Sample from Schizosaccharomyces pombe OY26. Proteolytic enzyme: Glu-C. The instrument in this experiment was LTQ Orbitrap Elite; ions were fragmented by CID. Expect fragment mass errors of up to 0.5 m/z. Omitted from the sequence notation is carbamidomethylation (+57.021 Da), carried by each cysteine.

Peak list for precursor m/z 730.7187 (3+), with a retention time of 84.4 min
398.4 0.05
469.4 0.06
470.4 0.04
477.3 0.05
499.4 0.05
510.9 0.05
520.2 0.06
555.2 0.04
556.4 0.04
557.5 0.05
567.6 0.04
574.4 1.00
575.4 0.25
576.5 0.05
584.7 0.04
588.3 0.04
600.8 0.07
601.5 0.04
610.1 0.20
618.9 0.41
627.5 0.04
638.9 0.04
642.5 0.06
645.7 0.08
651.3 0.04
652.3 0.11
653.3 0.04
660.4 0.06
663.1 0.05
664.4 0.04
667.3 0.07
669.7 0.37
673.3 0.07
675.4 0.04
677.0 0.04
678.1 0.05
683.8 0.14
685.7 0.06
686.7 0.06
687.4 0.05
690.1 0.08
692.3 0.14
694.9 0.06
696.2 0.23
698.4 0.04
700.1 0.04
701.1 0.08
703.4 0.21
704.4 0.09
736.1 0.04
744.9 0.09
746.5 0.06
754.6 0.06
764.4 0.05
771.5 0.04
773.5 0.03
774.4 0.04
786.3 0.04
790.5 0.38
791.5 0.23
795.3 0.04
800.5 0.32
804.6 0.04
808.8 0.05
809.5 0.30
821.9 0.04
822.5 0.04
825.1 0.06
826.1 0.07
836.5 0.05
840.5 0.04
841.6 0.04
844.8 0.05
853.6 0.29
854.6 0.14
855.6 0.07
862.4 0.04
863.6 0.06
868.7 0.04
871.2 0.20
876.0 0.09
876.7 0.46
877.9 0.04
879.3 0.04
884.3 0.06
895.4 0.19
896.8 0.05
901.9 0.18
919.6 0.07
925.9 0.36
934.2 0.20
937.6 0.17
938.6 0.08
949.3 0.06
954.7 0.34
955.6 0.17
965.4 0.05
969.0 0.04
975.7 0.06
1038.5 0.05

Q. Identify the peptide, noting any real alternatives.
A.
1. LDNLKGLVTPTTFSEPSQRS, probability 0.99

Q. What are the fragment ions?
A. 574.4 y5; 618.9 y11 2+; 790.5 y7; 669.7 y12 2+; 954.7 b9; 853.6 b8; 575.4 y5 isotope; 791.5 y7 isotope; 703.4 y6; 937.6 y8; 955.6 b9 isotope; 854.6 b8 isotope; 704.4 y6 isotope; 701.1 b13 2+; 938.6 y8 isotope; 754.6 b7; 1038.5 y9; 477.3 y4

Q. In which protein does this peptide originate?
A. Large ribosomal subunit protein eL27B (rpl2702, O74538), residues 89 to 108.

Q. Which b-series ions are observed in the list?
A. b7, b8, b9 and b13.

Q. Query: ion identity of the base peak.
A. m/z 574.4 corresponds to y5, i.e. the last 5 residues (PSQRS), charge 1+.

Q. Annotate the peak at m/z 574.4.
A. Assignment for m/z 574.4: y5, i.e. the last 5 residues (PSQRS), charge 1+.